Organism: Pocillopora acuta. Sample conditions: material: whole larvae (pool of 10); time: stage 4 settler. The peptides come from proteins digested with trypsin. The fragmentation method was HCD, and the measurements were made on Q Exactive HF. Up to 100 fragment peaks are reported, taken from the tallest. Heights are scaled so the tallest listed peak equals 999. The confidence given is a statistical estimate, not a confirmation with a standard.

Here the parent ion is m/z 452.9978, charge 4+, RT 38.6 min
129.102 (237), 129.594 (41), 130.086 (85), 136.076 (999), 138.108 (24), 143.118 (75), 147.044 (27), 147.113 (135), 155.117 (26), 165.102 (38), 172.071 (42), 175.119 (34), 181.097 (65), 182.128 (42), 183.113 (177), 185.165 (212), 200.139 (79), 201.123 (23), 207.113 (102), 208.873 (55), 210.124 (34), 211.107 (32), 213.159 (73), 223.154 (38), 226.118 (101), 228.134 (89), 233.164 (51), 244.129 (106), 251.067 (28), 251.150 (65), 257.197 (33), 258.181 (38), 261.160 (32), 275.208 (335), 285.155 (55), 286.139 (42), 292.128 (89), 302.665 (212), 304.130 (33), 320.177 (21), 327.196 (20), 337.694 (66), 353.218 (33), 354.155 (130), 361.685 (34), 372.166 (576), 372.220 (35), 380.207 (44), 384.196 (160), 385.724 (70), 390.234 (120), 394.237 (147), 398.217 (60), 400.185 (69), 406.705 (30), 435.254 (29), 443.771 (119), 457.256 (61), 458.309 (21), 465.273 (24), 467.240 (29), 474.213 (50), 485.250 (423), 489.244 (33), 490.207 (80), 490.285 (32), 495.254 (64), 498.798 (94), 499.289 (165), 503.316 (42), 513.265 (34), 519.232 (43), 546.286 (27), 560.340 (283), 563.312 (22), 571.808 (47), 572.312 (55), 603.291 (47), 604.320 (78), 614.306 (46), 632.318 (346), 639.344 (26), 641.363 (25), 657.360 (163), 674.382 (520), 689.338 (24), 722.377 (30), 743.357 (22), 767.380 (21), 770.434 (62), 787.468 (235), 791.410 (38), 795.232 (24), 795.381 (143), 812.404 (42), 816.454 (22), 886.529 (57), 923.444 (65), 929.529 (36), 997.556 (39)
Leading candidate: SFHIFYQVLNGLDKK - 99%
Mods: none
Elemental formula: C86H129N21O22
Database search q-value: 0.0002
Order not shown by the fragments: S1-H3
Peak assignments: y1-H2O at 129.102 | y2-NH3(2+) at 129.594 | y1-NH3 at 130.086 | Imm-Y at 136.076 | y2(2+) at 138.108 | y1 at 147.113 | int(NG) at 172.071 | int(VL-CO) at 185.165 | int(QV-CO) at 200.139 | a2 at 207.113 | int(VL) at 213.159 | int(HI-CO) at 223.154 | int(QV) at 228.134 | int(IF-CO) at 233.164 | int(DK) at 244.129 | int(HI) at 251.150 | y2-H2O at 257.197 | y2-NH3 at 258.181 | int(IF) at 261.160 | y2 at 275.208 | int(LNG) at 285.155 | int(GLD) at 286.139 | int(YQ) at 292.128 | y6(2+) at 337.694 | b3-H2O at 354.155 | b3 at 372.166 | y3-H2O at 372.220 | y7-NH3(2+) at 385.724 | y3 at 390.234 | y7(2+) at 394.237 | int(FHI) at 398.217 | int(NGLD) at 400.185 | y8-NH3(2+) at 435.254 | y8(2+) at 443.771 | a4 at 457.256 | b4-H2O at 467.240 | b4 at 485.250 | y9-H2O(2+) at 498.798 | y9-NH3(2+) at 499.289 | y4 at 503.316 | y5 at 560.340 | a5 at 604.320 | b5-H2O at 614.306 | b5 at 632.318 | y6-NH3 at 657.360 | y6 at 674.382 | y7-NH3 at 770.434 | y7 at 787.468 | b6 at 795.381 | y8 at 886.529 | b7 at 923.444